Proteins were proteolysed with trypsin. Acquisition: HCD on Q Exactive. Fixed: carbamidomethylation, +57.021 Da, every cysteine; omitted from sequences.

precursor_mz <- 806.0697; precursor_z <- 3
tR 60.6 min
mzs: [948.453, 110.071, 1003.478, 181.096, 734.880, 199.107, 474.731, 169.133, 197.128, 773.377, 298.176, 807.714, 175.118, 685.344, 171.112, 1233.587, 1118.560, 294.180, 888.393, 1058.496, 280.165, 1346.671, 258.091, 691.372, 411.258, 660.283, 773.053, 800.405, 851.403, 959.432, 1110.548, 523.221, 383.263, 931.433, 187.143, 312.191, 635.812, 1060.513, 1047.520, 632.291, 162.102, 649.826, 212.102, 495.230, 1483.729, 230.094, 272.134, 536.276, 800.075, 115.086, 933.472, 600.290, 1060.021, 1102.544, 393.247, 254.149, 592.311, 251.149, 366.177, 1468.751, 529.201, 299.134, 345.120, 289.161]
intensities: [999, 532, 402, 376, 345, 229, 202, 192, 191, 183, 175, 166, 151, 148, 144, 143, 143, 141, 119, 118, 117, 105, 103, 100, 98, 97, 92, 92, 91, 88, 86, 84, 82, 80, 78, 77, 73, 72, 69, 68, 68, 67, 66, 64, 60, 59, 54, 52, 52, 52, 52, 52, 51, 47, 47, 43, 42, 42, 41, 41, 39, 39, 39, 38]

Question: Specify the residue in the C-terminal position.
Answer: Arginine (R)

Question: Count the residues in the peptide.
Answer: Residue count: 22.

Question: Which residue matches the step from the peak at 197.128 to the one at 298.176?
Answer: The peaks are 101.048 apart, matching threonine (T) with residue mass 101.048.

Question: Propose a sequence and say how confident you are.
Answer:
- VPTLPNSSHHLDAVPCSTTINR	almost certain

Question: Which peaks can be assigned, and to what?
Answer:
- Imm-H, 110.071
- a2, 169.133
- int. AV, 171.112
- y1, 175.118
- int. PT-18, 181.096
- b2, 197.128
- int. PT, 199.107
- int. PN, 212.102
- int. PC-28, 230.094
- int. HL, 251.149
- int. PC, 258.091
- y2-17, 272.134
- b3-18, 280.165
- y2, 289.161
- int. PTL-18, 294.180
- b3, 298.176
- int. PNS, 299.134
- int. PTL, 312.191
- int. PCS, 345.120
- int. HLD, 366.177
- a4, 383.263
- b4-18, 393.247
- b4, 411.258
- y8^2, 474.731
- int. PNSSH, 523.221
- b11^2, 592.311
- b12^2, 649.826
- int. PNSSHH, 660.283
- b13^2, 685.344
- y6, 691.372
- b14^2, 734.880
- y21^3, 773.053
- parent-18^3, 800.075
- parent-18^3 isotope, 800.405
- y7, 851.403
- y8-17, 931.433
- b9, 933.472
- y8, 948.453
- y18^2, 1003.478
- y9, 1047.520
- y19^2, 1060.021
- y19^2 isotope, 1060.513
- y20^2, 1110.548
- y10, 1118.560
- y11, 1233.587
- y12, 1346.671
- b14, 1468.751
- y13, 1483.729